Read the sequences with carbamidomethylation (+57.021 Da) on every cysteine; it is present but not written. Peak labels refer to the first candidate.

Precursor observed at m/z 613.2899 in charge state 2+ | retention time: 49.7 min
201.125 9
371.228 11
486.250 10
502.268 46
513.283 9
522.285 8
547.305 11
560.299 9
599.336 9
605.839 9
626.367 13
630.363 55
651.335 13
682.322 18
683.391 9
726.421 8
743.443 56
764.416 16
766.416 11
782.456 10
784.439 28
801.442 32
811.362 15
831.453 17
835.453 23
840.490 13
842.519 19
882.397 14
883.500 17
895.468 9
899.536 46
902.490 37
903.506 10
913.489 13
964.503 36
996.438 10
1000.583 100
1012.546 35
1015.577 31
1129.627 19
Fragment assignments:
522.29	y4
651.34	y5 +E
764.42	y6 +L
835.45	y7 +A
964.50	y8 +E
Peptide candidates:
1. TCEALEEVFK - 0.90
Modified residues: only the fixed ones | Chemical formula: C53H84N12O19S | Share of listed intensity explained: 11% | Backbone bonds with an ion: 5 of 9 | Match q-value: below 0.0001 | Protein match: Protein phosphatase 1 regulatory subunit 37 (PPP1R37, O75864) | Organism: Homo sapiens | Observed mass: 1224.565 Da

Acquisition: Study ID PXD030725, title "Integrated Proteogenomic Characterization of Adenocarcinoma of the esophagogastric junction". Organism(s): Homo sapiens. The sample: material: esophagogastric junction tissue. The digestion used trypsin. The spectra were recorded on autoflex.